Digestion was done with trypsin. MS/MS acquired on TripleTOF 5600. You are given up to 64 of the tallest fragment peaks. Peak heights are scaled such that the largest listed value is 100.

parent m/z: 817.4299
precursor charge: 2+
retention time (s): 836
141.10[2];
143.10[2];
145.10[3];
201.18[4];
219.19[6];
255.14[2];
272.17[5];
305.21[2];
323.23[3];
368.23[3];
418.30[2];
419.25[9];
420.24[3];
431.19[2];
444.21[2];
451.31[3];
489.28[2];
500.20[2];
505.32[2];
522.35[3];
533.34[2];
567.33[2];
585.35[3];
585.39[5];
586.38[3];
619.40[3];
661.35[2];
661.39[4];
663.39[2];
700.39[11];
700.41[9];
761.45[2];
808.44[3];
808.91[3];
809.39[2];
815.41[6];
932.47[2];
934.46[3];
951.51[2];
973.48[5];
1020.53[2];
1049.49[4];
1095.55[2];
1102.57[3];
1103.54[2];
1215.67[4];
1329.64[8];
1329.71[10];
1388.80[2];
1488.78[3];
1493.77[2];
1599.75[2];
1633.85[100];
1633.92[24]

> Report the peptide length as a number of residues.
12 amino acid residues.

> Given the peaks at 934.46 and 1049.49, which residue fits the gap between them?
A residue mass of 115.03, that of aspartate (D), matches the observed gap of 115.03.

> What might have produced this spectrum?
{"[iTRAQ8plex]-NLEASN[Deamidated]DVTIPR": 0.99}

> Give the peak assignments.
y2 272.17; y6 700.39; y7 815.41; y9 973.48; b1 419.25; b6 934.46; b7 1049.49; y2-NH3 255.14; y3-NH3 368.23; p-NH3^2 808.91; p 1633.85; intact tag 305.21

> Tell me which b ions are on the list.
b1, b6 and b7.